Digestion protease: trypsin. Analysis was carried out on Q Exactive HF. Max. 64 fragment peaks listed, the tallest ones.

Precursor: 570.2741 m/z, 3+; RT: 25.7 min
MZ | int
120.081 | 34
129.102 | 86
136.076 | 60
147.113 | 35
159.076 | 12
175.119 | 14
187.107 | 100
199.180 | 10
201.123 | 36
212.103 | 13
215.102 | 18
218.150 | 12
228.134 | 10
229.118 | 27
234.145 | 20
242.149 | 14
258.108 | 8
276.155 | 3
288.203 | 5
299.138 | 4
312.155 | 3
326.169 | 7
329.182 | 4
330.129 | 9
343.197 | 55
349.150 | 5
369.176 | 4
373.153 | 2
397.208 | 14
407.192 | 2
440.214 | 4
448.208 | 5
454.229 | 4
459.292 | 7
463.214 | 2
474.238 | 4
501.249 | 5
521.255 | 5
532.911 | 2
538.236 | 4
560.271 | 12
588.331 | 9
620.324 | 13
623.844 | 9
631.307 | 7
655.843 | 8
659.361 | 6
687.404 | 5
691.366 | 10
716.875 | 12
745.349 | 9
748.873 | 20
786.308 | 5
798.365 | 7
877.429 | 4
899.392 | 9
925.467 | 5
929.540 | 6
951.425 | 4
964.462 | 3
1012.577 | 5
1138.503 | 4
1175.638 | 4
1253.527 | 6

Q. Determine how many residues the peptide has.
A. The peptide has 14 residues.

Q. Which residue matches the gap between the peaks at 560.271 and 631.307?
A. Gap 71.036: alanine (A), residue mass 71.037.

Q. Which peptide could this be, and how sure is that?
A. VEVKDYTENAYYSK, 99%

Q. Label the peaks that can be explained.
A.
  129.102 y1-H2O
  136.076 immonium Y
  147.113 y1
  201.123 a2
  229.118 b2
  234.145 y2
  343.197 int(VKD)
  349.150 int(NAY)
  397.208 y3
  407.192 int(KDY)
  560.271 y4
  631.307 y5
  745.349 y6
  964.462 b8
  1138.503 y9
  1253.527 y10

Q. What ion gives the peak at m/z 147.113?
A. The peak at m/z 147.113 is assigned to y1, which represents the last residue (K), charge 1+.

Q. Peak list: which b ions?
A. b2 and b8.